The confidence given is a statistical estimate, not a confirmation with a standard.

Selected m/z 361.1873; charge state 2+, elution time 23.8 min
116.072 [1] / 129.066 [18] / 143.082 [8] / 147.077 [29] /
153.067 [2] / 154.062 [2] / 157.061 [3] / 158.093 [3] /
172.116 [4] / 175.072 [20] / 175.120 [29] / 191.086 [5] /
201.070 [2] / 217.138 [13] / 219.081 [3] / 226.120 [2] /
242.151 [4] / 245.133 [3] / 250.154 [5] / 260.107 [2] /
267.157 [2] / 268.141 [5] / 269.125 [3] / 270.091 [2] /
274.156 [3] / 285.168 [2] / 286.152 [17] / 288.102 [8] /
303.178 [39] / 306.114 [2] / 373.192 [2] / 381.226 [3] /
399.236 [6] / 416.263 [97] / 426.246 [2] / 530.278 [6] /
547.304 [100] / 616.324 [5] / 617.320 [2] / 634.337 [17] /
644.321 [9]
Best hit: SSMIQR
Match confidence: 80%
Next best: SSMLQR (prob. 15%)
Peak annotations, taking the likeliest candidate:
116.072 [1] = unassigned / 129.066 [18] = unassigned / 143.082 [8] = unassigned / 147.077 [29] = a2 /
153.067 [2] = unassigned / 154.062 [2] = unassigned / 157.061 [3] = b2-H2O / 158.093 [3] = y1-NH3 /
172.116 [4] = unassigned / 175.072 [20] = b2 / 175.120 [29] = y1 / 191.086 [5] = internal SM-CO /
201.070 [2] = internal SM-H2O / 217.138 [13] = internal MI-CO / 219.081 [3] = internal SM / 226.120 [2] = unassigned /
242.151 [4] = internal IQ / 245.133 [3] = internal MI / 250.154 [5] = unassigned / 260.107 [2] = unassigned /
267.157 [2] = unassigned / 268.141 [5] = unassigned / 269.125 [3] = unassigned / 270.091 [2] = unassigned /
274.156 [3] = y4++ / 285.168 [2] = y2-H2O / 286.152 [17] = y2-NH3 / 288.102 [8] = b3-H2O /
303.178 [39] = y2 / 306.114 [2] = b3 / 373.192 [2] = internal MIQ / 381.226 [3] = unassigned /
399.236 [6] = y3-NH3 / 416.263 [97] = y3 / 426.246 [2] = unassigned / 530.278 [6] = y4-NH3 /
547.304 [100] = y4 / 616.324 [5] = y5-H2O / 617.320 [2] = unassigned / 634.337 [17] = y5 /
644.321 [9] = unassigned

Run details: The material is from Homo sapiens. The enzyme used for digestion was trypsin. Fragmentation by HCD.